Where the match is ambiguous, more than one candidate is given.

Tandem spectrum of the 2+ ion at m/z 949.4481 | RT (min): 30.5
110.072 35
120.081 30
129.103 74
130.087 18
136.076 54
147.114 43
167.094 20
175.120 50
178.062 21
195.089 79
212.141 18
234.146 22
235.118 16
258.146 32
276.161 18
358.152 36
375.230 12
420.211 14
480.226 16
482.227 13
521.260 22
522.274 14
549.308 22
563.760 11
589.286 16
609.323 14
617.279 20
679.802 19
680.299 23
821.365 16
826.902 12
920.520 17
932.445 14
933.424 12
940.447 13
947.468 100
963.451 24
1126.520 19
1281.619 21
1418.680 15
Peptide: SASPHHGFAAYYSFVEK
Match probability: 0.99
Elemental formula: C89H120N22O25
Error: +1.1 ppm
Share of listed intensity explained: 65%
Backbone bonds with an ion: 10 of 16
Precursor neutral mass: 1896.882 Da
Residues the ladder does not order: S1-S3, P4-H5, G7-F8, S13-F14
Annotated peaks:
* 195.089 = int. HG
* 129.103 = y1-H2O
* 136.076 = Y immonium
* 147.114 = y1
* 110.072 = H immonium
* 258.146 = y2-H2O
* 120.081 = F immonium
* 963.451 = b10
* 680.299 = b13-H2O^2+ isotope
* 1281.619 = y11
* 167.094 = int. HG-CO
* 617.279 = b6
* 679.802 = b13-H2O^2+
* 1126.520 = b11
* 130.087 = y1-NH3
* 276.161 = y2
* 589.286 = a6
* 235.118 = int. PH
* 480.226 = b5
* 821.365 = b8
* 1418.680 = y12
* 609.323 = y5
* 482.227 = b10^2+
* 940.447 = precursor-H2O^2+
* 375.230 = y3
* 826.902 = y14^2+
* 563.760 = b11^2+

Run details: Protein digestion was performed with trypsin. Fragmentation | HCD.